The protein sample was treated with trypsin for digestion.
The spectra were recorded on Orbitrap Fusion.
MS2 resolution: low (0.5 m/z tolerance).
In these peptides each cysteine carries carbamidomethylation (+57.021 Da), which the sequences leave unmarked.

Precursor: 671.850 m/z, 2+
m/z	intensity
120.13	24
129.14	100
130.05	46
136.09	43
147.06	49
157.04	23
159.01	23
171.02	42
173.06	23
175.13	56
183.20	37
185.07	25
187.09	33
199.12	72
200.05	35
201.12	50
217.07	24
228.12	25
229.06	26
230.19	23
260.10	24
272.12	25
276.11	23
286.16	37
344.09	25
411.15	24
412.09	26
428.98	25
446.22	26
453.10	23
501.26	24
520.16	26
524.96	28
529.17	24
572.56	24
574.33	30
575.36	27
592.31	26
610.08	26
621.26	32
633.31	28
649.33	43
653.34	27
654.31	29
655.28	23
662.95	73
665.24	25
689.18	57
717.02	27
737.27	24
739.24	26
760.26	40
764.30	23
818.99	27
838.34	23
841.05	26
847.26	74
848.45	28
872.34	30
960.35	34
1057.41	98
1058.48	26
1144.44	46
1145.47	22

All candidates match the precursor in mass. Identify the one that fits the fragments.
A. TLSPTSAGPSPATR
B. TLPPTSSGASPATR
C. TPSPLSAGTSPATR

Answer: C
A count of matched b and y ions gives 3 for A, 3 for B and 14 for C.

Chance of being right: 0.99
Fragment assignments: y1-H2O 157.04, a2 171.02, y1 175.13, b2 199.12, y2 276.11, b3 286.16, y11 2+ 529.17, y13 2+ 621.26, b7 654.31, precursor-H2O 2+ 662.95, y7 689.18, y8 760.26, y9 847.26, y9 isotope 848.45, y10 960.35, y11 1057.41, y11 isotope 1058.48, y12 1144.44, y12 isotope 1145.47